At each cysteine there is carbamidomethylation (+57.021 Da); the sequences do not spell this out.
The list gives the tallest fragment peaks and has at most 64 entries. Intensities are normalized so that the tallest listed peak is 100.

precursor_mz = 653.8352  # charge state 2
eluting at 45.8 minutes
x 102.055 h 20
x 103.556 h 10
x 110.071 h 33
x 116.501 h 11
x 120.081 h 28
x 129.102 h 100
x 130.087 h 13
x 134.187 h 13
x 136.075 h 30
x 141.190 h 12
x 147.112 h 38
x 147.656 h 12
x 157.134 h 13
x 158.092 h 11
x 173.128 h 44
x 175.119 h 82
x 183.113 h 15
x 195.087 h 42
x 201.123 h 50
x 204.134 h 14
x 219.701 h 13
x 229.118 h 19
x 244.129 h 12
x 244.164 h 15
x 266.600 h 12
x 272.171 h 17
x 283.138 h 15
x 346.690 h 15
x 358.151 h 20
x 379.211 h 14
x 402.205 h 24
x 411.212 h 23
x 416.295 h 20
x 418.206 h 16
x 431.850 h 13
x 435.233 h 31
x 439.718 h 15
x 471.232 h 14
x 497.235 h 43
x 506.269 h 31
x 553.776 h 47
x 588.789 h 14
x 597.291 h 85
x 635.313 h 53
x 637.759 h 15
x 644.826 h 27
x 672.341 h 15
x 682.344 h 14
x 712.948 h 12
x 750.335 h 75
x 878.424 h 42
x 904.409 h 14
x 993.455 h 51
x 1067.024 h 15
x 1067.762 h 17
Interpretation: LSLDKDEAPYR
Match confidence: 0.99
Other contenders: nothing close
Mods: none; Chemical formula: C57H91N15O20; Error: -0.5 ppm; Explained intensity: 54%; Bonds covered: 9 of 10; Residues whose order the peaks leave open: P9-Y10
Ion assignments: 102.055 (imm E), 136.075 (imm Y), 158.092 (y1-NH3), 173.128 (a2), 175.119 (y1), 183.113 (b2-H2O), 201.123 (b2), 229.118 (internal LD), 244.129 (internal DK), 418.206 (y3-NH3), 435.233 (y3), 439.718 (y7++), 497.235 (y8++), 506.269 (y4), 553.776 (y9++), 597.291 (y10++), 635.313 (y5), 644.826 (parent-H2O++), 750.335 (y6), 878.424 (y7), 993.455 (y8)

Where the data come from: organism=Marchantia polymorpha. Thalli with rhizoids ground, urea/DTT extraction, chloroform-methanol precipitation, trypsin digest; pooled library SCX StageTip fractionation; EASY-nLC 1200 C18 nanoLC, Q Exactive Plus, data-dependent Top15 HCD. Experimental condition: run type: fraction series; material: thallus with rhizoids; pooled conditions: Tak-1, Tak-2, Mpfer-1, Mpmri-1; extract: strong cation exchange fractionation; fraction: SCX fraction 8. The proteins had been digested by trypsin. How were the spectra acquired? On Q Exactive Plus, using HCD.